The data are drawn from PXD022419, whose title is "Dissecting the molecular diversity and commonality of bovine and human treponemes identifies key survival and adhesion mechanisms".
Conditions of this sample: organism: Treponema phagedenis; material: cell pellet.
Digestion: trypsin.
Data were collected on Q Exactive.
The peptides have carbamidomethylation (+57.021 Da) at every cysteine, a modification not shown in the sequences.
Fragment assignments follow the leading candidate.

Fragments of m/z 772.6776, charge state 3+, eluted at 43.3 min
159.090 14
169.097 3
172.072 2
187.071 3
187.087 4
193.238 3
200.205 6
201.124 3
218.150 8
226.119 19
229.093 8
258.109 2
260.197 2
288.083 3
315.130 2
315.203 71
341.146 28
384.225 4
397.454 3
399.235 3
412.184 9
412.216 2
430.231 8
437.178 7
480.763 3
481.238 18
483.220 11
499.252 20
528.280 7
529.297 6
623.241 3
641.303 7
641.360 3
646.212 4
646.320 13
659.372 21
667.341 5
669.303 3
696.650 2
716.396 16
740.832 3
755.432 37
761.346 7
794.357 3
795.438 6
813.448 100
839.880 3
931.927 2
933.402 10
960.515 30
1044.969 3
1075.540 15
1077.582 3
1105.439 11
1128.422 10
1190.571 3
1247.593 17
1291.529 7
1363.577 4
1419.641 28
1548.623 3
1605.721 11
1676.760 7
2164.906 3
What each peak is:
y2+: 218.15
y3+: 315.20
y4+: 430.23
y6+: 659.37
y7+: 716.40
y8+: 813.45
y9+: 960.52
y9++: 480.76
y10+: 1075.54
y11+: 1190.57
y12+: 1247.59
y14+: 1419.64
y15+: 1605.72
y16+: 1676.76
y20+++: 696.65
b3+: 229.09
y2-NH3+: 201.12
y4-H2O+: 412.22
y6-H2O+: 641.36
y8-H2O+: 795.44
y15-H2O++: 794.36
b5-NH3+: 437.18
b7-NH3+: 623.24
PA internal: 169.10
GN internal: 172.07
DA internal: 187.07
PQ internal: 226.12
DAA internal: 258.11
DGN[Deamidated] internal: 288.08
QDA internal: 315.13
PQD internal: 341.15
PGTK internal: 384.23
PQDA internal: 412.18
PQDAA internal: 483.22
PGTKD internal: 499.25
PQDAAW internal: 669.30
imm. W: 159.09
Top hit: GGNPQDAAWGDGN[Deamidated]DFPGTKDPAK
Estimated probability: 0.99
Modifications: deamidation on N13
Theoretical neutral mass: 2315.0091 Da
Precursor mass error: +0.8 ppm
Share of listed intensity explained: 73%
Bond coverage: 14 of 22
From protein: Sulfatase-modifying factor enzyme-like domain-containing protein (TPHV1_80003, A0A0B7H1Y9)
Order not fixed by the main ion series: G1-N3, P4-A7, G10-D11, T18-K19, A22-K23